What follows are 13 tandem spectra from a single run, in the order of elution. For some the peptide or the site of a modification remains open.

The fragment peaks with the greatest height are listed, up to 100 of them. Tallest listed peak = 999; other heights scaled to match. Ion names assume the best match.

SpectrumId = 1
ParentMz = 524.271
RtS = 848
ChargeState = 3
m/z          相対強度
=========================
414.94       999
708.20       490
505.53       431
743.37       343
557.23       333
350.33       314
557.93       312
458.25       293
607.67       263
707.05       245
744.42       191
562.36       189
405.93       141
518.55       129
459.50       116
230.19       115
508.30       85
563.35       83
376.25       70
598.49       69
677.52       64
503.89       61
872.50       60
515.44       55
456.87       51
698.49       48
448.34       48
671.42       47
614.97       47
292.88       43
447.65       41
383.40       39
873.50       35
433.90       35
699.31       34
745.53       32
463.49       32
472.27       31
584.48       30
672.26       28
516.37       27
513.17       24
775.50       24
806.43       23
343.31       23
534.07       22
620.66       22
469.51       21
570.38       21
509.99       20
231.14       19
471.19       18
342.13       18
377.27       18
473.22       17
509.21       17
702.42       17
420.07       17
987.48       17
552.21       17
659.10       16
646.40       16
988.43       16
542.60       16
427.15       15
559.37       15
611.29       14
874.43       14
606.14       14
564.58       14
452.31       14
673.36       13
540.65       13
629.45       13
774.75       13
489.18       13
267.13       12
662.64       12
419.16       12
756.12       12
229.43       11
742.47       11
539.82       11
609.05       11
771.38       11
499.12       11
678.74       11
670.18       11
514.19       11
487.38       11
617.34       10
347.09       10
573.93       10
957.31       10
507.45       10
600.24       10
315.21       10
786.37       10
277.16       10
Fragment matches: none made
Match: no reliable match

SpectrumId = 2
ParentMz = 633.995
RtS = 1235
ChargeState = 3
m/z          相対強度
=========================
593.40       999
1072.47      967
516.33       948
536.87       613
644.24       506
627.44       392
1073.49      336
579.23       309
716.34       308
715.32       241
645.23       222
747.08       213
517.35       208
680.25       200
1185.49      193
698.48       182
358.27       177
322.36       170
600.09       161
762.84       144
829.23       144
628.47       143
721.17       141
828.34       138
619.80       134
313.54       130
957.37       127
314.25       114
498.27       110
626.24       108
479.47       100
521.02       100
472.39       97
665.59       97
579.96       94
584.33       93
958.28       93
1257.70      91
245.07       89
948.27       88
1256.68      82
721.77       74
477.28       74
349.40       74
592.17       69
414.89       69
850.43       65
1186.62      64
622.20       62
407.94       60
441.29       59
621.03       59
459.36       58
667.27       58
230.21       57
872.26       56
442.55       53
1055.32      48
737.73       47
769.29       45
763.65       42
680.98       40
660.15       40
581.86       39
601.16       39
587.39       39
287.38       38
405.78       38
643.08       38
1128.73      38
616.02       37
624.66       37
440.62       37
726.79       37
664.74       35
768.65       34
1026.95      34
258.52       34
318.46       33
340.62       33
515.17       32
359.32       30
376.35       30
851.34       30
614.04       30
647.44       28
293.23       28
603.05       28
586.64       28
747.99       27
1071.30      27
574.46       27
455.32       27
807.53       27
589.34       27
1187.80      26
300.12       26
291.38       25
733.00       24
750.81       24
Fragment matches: 376.35 -> y1 +K(tmt); 459.36 -> y2 +T(-h2o); 516.33 -> y3 +G; 644.24 -> y4 +Q; 715.32 -> y5 +A; 472.39 -> y7^2 +DI; 957.37 -> b5; 1185.49 -> b7 +DI; 593.40 -> b7^2; 1256.68 -> b8 +A; 721.17 -> b10^2 +QG; 441.29 -> y2-H2O; 498.27 -> y3-H2O; 626.24 -> y4-H2O; 584.33 -> b7-H2O^2; 619.80 -> b8-H2O^2; 536.87 -> y8^2 or b6^2; 762.84 -> b11^2 or y11-H2O^2; 828.34 -> b4 or y6; 1072.47 -> y8 or b6; 517.35 -> y3 iso1; 645.23 -> y4 iso1; 958.28 -> b5 iso1; 1186.62 -> b7 iso1
Match: (tmt)-QC(cam)FYEDIAQGT(-h2o)K(tmt) (0.90)

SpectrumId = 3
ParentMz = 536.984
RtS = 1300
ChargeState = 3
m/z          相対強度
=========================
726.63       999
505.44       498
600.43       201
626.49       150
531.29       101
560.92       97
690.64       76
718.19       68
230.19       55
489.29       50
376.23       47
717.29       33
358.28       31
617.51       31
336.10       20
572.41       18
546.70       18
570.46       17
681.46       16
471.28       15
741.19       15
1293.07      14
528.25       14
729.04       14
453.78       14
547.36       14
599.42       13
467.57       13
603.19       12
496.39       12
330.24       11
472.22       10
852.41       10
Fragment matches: 376.23 -> y1 +K(tmt); 489.29 -> y2 +L; 505.44 -> y7^2; 626.49 -> y9^2 +IE; 600.43 -> b3 +(tmt)-QIE; 336.10 -> b4^2 +A; 560.92 -> b8^2 or y8-H2O^2; 531.29 -> p-H2O^3
Match: (tmt)-QIEALQGELK(tmt) and a sodium ion in place of a proton (+21.982 Da), position not fixed by the fragments (0.80) / (tmt)-QGDSSLVFGIK(tmt) (0.10)
Another sequence also explains some of the peaks.

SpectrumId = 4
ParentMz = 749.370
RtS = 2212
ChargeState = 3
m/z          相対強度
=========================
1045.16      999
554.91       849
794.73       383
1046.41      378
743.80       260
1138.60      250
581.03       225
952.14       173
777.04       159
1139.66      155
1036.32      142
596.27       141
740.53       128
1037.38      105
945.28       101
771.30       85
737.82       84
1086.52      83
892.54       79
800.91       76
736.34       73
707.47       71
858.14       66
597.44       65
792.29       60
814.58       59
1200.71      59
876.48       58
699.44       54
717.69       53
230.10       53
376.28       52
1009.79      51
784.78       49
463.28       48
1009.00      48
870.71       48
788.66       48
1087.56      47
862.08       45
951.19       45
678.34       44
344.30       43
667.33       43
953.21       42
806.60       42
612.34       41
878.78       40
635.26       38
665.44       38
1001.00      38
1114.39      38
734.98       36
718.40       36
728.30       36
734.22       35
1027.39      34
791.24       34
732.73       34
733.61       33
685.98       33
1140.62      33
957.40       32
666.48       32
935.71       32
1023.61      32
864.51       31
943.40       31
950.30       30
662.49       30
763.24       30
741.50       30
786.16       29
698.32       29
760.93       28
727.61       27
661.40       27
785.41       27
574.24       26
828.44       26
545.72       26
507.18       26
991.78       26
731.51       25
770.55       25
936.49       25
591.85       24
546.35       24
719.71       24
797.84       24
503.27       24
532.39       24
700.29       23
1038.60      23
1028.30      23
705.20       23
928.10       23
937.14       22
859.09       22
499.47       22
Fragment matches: none made
Match: unidentified

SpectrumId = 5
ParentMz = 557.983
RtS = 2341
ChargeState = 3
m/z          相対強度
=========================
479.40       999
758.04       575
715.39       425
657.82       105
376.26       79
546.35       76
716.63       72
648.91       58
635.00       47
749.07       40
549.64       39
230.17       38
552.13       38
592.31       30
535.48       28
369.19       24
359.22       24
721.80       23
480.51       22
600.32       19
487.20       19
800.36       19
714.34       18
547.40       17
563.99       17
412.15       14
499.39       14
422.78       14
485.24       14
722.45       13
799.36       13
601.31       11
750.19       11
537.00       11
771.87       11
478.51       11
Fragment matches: 376.26 -> y1 +K(tmt); 546.35 -> y3 +GI; 479.40 -> y6^2 +IFE(na); 657.82 -> y9^2 +QID; 359.22 -> b1 +(tmt)-E; 715.39 -> b4 +QID; 592.31 -> b8^2; 552.13 -> p-H2O^3; 547.40 -> y3 iso1
Match: (tmt)-EQIDIFEGIK(tmt) and a sodium ion in place of a proton (+21.982 Da), position not fixed by the fragments (0.90)

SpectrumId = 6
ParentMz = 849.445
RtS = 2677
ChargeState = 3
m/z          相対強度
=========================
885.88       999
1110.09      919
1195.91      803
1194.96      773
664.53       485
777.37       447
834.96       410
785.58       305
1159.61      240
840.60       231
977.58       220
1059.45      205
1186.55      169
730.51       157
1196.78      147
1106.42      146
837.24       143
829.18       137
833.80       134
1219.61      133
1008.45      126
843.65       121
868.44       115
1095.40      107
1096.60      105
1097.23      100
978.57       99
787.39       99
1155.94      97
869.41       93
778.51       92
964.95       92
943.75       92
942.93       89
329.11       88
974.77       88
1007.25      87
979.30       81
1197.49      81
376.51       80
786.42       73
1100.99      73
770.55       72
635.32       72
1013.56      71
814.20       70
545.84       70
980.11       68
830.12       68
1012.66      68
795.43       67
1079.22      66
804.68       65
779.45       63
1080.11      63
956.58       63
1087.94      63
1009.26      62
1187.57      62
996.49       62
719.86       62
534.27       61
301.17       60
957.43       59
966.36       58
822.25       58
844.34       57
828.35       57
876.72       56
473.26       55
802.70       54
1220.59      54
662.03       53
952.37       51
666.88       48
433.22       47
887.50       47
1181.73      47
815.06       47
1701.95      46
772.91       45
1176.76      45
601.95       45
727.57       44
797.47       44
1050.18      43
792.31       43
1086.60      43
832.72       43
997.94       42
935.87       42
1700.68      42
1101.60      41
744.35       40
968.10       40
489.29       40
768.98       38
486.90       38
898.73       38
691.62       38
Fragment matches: none made
Match: no peptide assigned

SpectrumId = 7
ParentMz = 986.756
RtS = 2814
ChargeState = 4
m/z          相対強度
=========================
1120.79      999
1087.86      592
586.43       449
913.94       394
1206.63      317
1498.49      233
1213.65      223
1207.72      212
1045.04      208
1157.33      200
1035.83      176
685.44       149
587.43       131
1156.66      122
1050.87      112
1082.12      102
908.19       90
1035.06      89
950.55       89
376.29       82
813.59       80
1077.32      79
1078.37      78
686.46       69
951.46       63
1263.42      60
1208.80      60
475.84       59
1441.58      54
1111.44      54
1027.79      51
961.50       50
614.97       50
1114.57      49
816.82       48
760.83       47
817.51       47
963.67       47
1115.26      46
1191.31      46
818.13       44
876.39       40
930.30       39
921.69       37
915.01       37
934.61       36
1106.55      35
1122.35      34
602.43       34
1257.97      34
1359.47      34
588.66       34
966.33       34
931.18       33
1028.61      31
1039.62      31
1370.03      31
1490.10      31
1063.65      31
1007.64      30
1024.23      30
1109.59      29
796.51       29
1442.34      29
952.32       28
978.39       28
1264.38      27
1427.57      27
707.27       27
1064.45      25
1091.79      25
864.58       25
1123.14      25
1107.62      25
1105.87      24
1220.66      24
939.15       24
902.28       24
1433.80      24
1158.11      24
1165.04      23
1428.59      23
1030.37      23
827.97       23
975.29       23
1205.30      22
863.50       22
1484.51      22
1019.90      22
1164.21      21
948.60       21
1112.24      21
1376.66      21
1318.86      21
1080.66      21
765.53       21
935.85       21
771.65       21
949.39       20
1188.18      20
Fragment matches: 376.29 -> y1 +K(tmt); 586.43 -> y3 +PI; 685.44 -> y4 +V; 813.59 -> y5 +Q; 950.55 -> y6 +H; 1120.79 -> y17^2; 1164.21 -> y18^2 +S; 1220.66 -> y19^2 +L; 913.94 -> y22^3 +PNS; 876.39 -> b6; 963.67 -> b7 +S; 1206.63 -> b9 +QD; 1087.86 -> b18^2; 1156.66 -> b19^2 +D(na); 796.51 -> y5-NH3; 587.43 -> y3 iso1; 686.46 -> y4 iso1; 951.46 -> y6 iso1; 1207.72 -> b9 iso1
Match: (tmt)-GQYQGLSQDPNSLSNLDQDLPNNMIHQVPIK(tmt) with a sodium ion in place of a proton (+21.982 Da); the site is not settled (0.90)

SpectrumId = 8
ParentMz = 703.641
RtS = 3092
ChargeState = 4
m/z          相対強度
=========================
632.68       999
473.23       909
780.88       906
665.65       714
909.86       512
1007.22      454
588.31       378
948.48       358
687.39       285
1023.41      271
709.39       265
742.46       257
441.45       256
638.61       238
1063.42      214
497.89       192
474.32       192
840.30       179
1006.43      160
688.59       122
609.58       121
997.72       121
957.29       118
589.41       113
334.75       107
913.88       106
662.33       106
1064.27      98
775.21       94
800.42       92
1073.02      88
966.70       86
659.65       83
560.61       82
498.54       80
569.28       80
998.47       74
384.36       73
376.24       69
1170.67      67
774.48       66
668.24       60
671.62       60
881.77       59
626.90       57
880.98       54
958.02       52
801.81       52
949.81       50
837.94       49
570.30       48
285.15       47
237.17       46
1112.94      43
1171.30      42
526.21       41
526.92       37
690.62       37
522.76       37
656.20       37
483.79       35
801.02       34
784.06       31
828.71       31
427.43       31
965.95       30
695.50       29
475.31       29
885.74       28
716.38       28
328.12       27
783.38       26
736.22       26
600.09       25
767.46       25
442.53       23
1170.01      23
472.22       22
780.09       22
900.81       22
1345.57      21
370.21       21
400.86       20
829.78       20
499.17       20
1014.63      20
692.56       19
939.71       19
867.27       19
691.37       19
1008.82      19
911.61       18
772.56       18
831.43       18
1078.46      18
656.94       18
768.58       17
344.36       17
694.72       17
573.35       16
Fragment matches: none made
Match: no peptide assigned

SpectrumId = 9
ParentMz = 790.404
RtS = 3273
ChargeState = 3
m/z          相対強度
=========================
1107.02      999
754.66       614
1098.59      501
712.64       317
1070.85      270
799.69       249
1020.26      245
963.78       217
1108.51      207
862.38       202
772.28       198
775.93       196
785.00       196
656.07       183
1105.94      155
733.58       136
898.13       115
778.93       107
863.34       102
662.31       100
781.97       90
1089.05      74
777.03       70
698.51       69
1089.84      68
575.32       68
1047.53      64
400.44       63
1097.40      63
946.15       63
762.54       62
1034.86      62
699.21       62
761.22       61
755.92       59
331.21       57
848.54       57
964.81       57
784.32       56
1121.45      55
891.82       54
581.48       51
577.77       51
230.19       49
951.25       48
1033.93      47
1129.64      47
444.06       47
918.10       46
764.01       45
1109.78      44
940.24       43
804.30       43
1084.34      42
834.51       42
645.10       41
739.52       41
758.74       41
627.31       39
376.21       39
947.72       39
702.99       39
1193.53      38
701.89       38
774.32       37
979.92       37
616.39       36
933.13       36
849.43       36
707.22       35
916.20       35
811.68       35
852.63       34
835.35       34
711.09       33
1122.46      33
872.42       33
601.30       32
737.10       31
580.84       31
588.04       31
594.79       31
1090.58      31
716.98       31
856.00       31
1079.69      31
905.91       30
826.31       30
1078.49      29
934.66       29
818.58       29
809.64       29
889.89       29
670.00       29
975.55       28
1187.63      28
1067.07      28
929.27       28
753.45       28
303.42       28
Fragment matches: none made
Match: none found

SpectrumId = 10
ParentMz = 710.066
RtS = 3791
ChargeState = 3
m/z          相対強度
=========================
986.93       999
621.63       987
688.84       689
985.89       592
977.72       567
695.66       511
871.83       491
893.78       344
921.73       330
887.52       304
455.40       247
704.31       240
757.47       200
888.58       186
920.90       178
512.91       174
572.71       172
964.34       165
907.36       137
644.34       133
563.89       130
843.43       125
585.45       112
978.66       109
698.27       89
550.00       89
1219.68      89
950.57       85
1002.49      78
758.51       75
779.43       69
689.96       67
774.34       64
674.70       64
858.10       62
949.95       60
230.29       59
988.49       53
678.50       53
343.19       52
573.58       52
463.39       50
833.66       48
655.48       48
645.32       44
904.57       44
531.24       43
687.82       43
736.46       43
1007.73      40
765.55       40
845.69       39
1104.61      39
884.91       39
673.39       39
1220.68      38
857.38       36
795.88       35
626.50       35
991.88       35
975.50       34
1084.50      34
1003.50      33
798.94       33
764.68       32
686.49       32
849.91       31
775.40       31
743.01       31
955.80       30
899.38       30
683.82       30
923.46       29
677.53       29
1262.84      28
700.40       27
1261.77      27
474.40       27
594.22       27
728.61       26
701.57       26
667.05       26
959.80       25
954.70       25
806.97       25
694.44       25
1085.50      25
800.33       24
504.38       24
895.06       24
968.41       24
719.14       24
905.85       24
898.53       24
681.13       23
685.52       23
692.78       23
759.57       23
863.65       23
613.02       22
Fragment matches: 673.39 -> y6; 774.34 -> y7 +T; 887.52 -> y8 +I; 512.91 -> y9^2 +D(na); 686.49 -> y12^2 +FAE; 743.01 -> y13^2 +I; 843.43 -> y15^2 +SI; 893.78 -> y16^2 +T; 343.19 -> b1 +(tmt)-L; 531.24 -> b3 +TS; 644.34 -> b4 +I; 757.47 -> b5 +I; 904.57 -> b6 +F; 975.50 -> b7 +A; 1104.61 -> b8 +E; 621.63 -> b9^2 +D(na); 871.83 -> b14^2; 920.90 -> b15^2 +V; 977.72 -> b16^2 +L; 704.31 -> p-H2O^3; 645.32 -> b4 iso1; 758.51 -> b5 iso1; 775.40 -> y7 iso1; 888.58 -> y8 iso1
Match: (tmt)-LTSIIFAEDITTGQVLR plus a sodium ion in place of a proton (+21.982 Da), site not determined (0.90)

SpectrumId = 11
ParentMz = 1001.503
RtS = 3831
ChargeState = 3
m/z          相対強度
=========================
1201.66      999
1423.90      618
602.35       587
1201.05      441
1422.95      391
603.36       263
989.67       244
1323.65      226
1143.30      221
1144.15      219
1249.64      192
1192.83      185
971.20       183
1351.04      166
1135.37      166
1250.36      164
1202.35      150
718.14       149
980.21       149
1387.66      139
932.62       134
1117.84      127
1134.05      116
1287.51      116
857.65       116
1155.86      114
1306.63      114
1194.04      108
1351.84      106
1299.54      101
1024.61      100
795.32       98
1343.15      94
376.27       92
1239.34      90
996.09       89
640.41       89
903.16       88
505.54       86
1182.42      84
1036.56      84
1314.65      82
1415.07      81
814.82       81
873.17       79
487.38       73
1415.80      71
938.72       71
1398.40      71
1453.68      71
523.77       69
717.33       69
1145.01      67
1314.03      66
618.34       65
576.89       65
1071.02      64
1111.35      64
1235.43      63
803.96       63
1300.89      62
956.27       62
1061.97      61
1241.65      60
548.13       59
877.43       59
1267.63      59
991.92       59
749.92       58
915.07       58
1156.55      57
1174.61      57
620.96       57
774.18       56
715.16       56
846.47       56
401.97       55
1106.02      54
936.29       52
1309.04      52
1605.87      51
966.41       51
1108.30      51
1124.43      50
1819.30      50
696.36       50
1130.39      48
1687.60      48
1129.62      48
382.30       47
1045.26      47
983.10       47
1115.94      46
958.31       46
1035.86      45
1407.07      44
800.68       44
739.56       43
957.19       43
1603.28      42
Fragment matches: none made
Match: unassigned

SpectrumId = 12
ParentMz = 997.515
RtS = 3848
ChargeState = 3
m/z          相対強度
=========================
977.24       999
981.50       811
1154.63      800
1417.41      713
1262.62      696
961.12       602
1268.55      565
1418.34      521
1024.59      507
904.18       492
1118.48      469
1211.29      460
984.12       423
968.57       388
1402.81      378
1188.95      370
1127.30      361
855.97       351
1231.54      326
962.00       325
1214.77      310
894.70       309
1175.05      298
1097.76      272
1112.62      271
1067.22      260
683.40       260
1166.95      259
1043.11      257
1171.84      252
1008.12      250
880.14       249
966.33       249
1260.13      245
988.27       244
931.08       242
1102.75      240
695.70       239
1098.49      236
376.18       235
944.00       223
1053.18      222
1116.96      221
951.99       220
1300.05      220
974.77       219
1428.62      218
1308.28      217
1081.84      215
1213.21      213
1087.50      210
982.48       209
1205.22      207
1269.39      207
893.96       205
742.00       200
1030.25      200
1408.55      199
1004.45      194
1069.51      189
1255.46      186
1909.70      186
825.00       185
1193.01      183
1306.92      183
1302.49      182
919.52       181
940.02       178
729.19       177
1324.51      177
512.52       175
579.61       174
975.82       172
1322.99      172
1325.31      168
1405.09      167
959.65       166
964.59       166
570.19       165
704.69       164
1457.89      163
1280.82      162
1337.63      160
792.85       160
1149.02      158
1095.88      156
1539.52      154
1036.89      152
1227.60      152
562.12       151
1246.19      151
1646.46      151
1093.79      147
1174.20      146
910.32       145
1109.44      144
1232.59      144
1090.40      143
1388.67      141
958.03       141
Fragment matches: none made
Match: no confident match

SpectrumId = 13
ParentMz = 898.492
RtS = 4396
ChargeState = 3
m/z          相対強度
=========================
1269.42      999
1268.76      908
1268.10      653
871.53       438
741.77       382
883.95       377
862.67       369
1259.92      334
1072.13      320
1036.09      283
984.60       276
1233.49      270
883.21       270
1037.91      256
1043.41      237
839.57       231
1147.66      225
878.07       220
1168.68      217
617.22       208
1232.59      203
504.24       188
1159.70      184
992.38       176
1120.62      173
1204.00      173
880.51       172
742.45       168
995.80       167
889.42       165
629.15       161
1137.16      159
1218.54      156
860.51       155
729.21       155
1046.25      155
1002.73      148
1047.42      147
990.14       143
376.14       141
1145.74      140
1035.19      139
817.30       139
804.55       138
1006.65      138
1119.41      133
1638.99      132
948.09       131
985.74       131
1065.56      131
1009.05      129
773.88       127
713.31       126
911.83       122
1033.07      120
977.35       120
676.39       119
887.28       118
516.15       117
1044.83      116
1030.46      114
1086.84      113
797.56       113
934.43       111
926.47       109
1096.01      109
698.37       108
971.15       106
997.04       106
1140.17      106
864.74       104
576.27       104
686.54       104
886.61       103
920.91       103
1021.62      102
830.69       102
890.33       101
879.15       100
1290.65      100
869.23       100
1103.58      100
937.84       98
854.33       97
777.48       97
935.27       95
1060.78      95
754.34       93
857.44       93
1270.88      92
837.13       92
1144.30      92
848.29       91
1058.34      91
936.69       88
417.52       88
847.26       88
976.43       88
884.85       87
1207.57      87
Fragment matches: none made
Match: no reliable match

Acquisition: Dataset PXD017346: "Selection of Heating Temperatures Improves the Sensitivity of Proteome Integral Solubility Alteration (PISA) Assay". Sample from Homo sapiens. The sample: material: cell line lysate. The peptides come from proteins digested with trypsin. Spectra were acquired by CID fragmentation; the instrument was Orbitrap Fusion. Low-resolution MS/MS; allow 0.5 m/z on fragment masses.